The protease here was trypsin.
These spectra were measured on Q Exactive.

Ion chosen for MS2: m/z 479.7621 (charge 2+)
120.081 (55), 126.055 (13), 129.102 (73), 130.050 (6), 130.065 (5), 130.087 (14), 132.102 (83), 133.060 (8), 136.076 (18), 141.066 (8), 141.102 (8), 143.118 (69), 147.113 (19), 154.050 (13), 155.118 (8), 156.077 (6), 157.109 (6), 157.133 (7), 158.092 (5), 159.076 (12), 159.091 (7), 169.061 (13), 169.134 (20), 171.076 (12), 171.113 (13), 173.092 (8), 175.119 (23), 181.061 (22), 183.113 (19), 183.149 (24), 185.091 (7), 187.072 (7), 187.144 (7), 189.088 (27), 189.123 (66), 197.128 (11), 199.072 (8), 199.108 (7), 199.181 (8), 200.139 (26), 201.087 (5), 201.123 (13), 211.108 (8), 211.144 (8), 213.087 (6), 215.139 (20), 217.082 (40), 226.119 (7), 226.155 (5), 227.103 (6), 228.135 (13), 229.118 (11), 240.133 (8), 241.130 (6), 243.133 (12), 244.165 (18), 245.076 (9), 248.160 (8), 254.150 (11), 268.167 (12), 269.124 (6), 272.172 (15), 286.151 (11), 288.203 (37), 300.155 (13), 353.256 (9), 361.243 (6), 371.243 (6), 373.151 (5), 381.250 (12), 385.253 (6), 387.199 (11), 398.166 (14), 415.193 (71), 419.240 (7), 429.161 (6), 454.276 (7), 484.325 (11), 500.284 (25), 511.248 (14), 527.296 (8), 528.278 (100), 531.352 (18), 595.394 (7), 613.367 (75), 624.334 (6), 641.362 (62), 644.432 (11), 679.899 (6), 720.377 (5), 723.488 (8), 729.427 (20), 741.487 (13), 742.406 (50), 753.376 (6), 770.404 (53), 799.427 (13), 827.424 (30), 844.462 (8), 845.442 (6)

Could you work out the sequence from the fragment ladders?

The precursor has m/z 479.7621 and charge 2+, which gives a neutral mass of 957.510 Da.

b series, N-terminal residue first, counted from a proton (1.007):
b2 286.151: +285.144 = a gap that could be E + R, or V + W
b3 415.193: +129.042 = E
b4 528.278: +113.085 = L/I
b5 641.362: +113.084 = L/I
b6 770.404: +129.042 = E
b7 827.424: +57.020 = G
From: last b ion; to: whole peptide (MH+ - H2O); difference: 113.08 = L/I

These steps get as far as [285.144]ELLEGL, leaving the gaps open. I and L are not distinguished.

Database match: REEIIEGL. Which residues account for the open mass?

The gap of 285.144 is RE, calculated 285.144.
Calculated mass 957.513 Da; observed 957.510 Da.

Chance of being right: 99%
Peak labels:
* 132.102 = y1
* 189.123 = y2
* 286.151 = b2
* 415.193 = b3
* 528.278 = b4
* 641.362 = b5
* 770.404 = b6
* 827.424 = b7
* 171.113 = y2-18
* 300.155 = y3-18
* 269.124 = b2-17
* 398.166 = b3-17
* 511.248 = b4-17
* 624.334 = b5-17
* 753.376 = b6-17
* 387.199 = a3
* 500.284 = a4
* 613.367 = a5
* 742.406 = a6
* 799.427 = a7